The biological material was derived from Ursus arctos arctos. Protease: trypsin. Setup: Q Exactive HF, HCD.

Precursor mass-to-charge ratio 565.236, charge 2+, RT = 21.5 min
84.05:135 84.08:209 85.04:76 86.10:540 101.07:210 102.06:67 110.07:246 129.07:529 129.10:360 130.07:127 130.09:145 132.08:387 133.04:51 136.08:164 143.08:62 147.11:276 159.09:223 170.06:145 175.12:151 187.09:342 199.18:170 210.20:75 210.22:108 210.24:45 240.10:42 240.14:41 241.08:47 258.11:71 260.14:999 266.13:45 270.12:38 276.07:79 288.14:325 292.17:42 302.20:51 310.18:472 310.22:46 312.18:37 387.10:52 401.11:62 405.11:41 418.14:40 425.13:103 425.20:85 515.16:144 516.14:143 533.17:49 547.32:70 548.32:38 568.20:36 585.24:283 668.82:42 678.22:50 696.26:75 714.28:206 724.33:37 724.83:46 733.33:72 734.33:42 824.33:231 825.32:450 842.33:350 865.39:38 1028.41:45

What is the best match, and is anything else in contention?
TWQEC[Carbamidomethyl]DYK
Reliability: 0.99

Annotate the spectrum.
{"E-H2O immonium": 84.05, "K-NH3 immonium": 84.08, "Q immonium": 101.07, "E immonium": 102.06, "y1-H2O": 129.10, "y1-NH3": 130.09, "C(cam) immonium": 133.04, "Y immonium": 136.08, "y1": 147.11, "W immonium": 159.09, "internal QE-H2O": 240.10, "internal QE": 258.11, "a2": 260.14, "b2-H2O": 270.12, "internal C[Carbamidomethyl]D": 276.07, "b2": 288.14, "y2-H2O": 292.17, "y2": 310.18, "internal EC[Carbamidomethyl]D-H2O": 387.10, "internal EC[Carbamidomethyl]D": 405.11, "internal QEC[Carbamidomethyl]": 418.14, "y3": 425.20, "internal QEC[Carbamidomethyl]D": 533.17, "y4-NH3": 568.20, "y4": 585.24, "y5": 714.28, "y6-H2O": 824.33, "y6-NH3": 825.32, "y6": 842.33, "y7": 1028.41}